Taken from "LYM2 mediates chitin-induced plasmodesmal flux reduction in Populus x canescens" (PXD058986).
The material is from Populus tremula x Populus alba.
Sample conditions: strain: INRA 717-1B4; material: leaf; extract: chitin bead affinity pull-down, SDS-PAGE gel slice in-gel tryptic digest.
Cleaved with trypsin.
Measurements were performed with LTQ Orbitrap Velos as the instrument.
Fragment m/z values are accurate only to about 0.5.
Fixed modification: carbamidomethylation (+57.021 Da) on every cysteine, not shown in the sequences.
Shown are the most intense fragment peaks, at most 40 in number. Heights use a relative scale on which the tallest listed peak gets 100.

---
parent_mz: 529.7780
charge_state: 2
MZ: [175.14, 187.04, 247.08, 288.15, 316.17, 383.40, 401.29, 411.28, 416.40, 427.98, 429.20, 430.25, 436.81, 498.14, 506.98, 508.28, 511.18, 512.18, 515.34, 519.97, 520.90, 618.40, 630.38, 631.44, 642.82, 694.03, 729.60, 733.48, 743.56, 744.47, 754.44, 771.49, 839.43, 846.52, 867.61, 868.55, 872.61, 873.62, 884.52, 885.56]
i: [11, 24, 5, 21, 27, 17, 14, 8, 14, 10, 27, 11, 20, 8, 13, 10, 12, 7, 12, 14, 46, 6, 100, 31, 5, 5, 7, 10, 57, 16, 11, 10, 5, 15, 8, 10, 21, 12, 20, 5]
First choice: ADEIS(+27.99)NIIR
Certainty: 90%
Modified residues: formylation on S5; Formula: C44H75N13O17; Calculated mass: 1057.5404 Da
Peaks accounted for:
| m/z | ion |
|---|---|
| 175.14 | y1 |
| 187.04 | b2 |
| 288.15 | a3 or y2 |
| 316.17 | b3 |
| 383.40 | y3-H2O |
| 401.29 | y3 |
| 411.28 | b4-H2O |
| 429.20 | b4 |
| 430.25 | b4 M+1 |
| 436.81 | y7^2+ |
| 515.34 | y4 |
| 520.90 | parent-H2O^2+ |
| 630.38 | y5 |
| 631.44 | y5 M+1 |
| 743.56 | y6 |
| 744.47 | y6 M+1 |
| 754.44 | b7-NH3 |
| 771.49 | b7 |
| 872.61 | y7 |
| 873.62 | y7 M+1 |
| 884.52 | b8 |
| 885.56 | b8 M+1 |